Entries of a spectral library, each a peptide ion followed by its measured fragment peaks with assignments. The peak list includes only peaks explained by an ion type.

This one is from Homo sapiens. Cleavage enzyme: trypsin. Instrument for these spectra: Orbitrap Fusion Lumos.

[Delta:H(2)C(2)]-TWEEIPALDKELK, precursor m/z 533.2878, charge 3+
129.1021	8	y1-H2O
130.0860	3	y1-NH3
147.1125	9	y1
159.0912	13	imm. W
169.0972	8	internal PA
231.0974	5	internal EE-CO
241.0811	4	internal EE-H2O
259.0925	29	internal EE
260.1970	23	y2
282.1809	5	internal IPA
286.1550	32	a2
314.1501	36	b2
316.1270	4	internal WE
372.1768	6	internal EEI
397.2063	4	internal PALD
443.1914	16	b3
445.1725	6	internal WEE
448.2651	5	y8-H2O++
457.2713	64	y8++
490.9331	16	y12+++
513.8116	5	y9++
517.3352	8	y4
572.2356	48	b4
578.3363	7	y10++
632.3630	21	y5
633.8497	9	y11-H2O++
642.8561	23	y11++
654.3450	6	internal PALDKE
685.3184	15	b5
735.8972	6	y12++
745.4483	20	y6
816.4824	33	y7
895.5165	5	y8-H2O
913.5355	100	y8
1026.6188	5	y9
Est. probability: 90%